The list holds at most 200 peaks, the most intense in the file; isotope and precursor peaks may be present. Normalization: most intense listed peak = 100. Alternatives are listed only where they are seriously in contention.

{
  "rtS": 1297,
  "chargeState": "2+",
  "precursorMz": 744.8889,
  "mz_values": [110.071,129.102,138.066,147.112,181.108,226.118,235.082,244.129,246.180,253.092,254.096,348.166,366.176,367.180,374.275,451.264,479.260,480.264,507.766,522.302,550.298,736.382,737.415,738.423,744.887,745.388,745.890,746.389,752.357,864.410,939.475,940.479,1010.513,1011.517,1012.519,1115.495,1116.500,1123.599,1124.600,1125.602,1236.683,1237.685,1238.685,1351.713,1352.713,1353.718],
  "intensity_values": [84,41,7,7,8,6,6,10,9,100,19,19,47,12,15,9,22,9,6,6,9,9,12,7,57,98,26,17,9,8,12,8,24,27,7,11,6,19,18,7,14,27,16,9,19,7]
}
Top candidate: HDIIASDTFDKVK [99%]
Elemental formula: C66H105N17O22; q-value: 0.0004; Protein match: Periplasmic chaperone Spy (spy, P77754); Organism: Escherichia coli; Precursor neutral mass: 1487.763 Da; Cleavage: one end was not made by the enzyme
Explained peaks: 110.071 = immonium H, 129.102 = y1-H2O, 147.112 = y1, 235.082 = b2-H2O, 244.129 = internal DK, 246.180 = y2, 253.092 = b2, 254.096 = b2 iso1, 348.166 = b3-H2O, 366.176 = b3, 367.180 = b3 iso1, 374.275 = y3, 451.264 = a4, 479.260 = b4, 480.264 = b4 iso1, 522.302 = a5, 550.298 = b5, 737.415 = y6, 738.423 = y6 iso1, 744.887 = prec++, 745.388 = prec++ iso1, 745.890 = prec++ iso2, 746.389 = prec++ iso3, 752.357 = b7, 939.475 = y8, 940.479 = y8 iso1, 1010.513 = y9, 1011.517 = y9 iso1, 1012.519 = y9 iso2, 1115.495 = b10, 1116.500 = b10 iso1, 1123.599 = y10, 1124.600 = y10 iso1, 1125.602 = y10 iso2, 1236.683 = y11, 1351.713 = y12

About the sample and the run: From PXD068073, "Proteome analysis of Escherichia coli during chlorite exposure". The sample was obtained from Escherichia coli. Proteolysis: trypsin. Measured on Orbitrap Astral.